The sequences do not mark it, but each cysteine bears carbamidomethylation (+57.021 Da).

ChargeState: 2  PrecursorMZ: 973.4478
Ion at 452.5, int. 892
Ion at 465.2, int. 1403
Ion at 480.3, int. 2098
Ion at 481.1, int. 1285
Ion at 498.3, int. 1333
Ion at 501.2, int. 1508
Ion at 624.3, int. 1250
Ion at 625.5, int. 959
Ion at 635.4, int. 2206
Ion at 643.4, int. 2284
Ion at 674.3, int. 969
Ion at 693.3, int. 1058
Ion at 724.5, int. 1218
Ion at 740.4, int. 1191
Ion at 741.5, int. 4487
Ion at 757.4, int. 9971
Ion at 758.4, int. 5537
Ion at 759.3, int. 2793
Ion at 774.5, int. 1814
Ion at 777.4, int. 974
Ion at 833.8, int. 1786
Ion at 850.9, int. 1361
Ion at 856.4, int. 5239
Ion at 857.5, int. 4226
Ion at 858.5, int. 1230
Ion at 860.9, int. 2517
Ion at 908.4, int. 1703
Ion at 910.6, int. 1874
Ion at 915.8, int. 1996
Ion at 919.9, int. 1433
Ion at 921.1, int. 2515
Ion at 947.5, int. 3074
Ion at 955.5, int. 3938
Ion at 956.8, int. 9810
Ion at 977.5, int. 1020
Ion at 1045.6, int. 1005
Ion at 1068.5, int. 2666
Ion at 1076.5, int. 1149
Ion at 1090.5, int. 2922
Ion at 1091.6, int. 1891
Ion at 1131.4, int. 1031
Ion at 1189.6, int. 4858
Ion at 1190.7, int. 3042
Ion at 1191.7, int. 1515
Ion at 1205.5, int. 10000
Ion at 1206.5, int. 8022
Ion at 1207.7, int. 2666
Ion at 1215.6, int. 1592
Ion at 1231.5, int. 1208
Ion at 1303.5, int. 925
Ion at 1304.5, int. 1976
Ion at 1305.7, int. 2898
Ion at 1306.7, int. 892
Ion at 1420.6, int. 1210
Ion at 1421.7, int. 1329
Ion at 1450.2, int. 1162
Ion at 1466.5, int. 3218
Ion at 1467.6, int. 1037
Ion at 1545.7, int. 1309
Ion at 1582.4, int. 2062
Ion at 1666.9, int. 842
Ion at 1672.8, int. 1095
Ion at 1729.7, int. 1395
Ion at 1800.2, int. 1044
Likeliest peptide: GIDIQDVSM(diox)VVNYDM(ox)AK
Confidence in the match: highly likely, 90%
Modifications: dioxidation on M9 and oxidation on M15
Mass error: +0.1 ppm
Bonds covered: 8 of 16
Source protein: Probable ATP-dependent RNA helicase DDX23 (DDX23, Q9BUQ8)
Position in protein: 727-743
Protein's organism: Homo sapiens
Order not shown by the fragments: G1-I4, Q5-D6, S8-M9, D14-K17
Peak annotations: {"y4": 480.3, "y5": 643.4, "y6": 757.4, "y7": 856.4, "y8": 955.5, "y10": 1205.5, "y11": 1304.5, "y13++": 774.5, "b7": 741.5, "b10": 1090.5, "b11": 1189.6, "b12": 1303.5, "y6-NH3": 740.4, "b6-H2O": 624.3, "y6 M+1": 758.4, "b10 M+1": 1091.6, "b11 M+1": 1190.7, "y10 M+1": 1206.5}

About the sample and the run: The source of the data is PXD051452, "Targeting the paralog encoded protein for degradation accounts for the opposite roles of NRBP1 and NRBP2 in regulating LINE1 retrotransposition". Species of origin: Homo sapiens. The sample: strain: MCF-7; material: cells; extract: immunoprecipitate, in-gel trypsin digest. Protease for the digest: trypsin. Expect fragment mass errors of up to 0.5 m/z.